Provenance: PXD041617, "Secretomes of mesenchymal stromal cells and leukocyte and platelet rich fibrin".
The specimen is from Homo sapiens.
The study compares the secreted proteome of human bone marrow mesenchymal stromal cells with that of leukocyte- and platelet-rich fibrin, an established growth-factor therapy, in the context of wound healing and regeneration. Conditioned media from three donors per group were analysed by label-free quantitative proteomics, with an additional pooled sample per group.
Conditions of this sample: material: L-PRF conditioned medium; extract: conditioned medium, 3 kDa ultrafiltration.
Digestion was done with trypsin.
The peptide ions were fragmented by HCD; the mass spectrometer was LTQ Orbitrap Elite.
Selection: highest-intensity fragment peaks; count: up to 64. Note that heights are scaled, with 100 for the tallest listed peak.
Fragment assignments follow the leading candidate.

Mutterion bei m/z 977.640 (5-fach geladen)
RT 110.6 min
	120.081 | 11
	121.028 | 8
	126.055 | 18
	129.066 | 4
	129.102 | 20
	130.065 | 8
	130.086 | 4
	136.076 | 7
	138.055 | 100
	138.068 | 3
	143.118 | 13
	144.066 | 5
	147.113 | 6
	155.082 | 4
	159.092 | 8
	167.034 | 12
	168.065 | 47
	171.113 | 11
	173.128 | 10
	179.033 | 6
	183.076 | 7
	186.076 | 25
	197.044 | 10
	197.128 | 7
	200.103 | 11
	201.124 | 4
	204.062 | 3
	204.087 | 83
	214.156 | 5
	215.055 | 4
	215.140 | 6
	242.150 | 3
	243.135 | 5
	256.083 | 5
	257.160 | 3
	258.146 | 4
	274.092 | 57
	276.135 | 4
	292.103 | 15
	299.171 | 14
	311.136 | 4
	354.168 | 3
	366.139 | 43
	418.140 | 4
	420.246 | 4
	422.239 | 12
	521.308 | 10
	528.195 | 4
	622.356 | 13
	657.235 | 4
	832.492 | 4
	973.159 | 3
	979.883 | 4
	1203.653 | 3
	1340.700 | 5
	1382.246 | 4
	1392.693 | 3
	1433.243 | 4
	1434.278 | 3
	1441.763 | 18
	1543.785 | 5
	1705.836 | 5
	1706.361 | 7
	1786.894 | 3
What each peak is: no assignments
Top candidate: no peptide assigned
Neutral mass: 4883.164 Da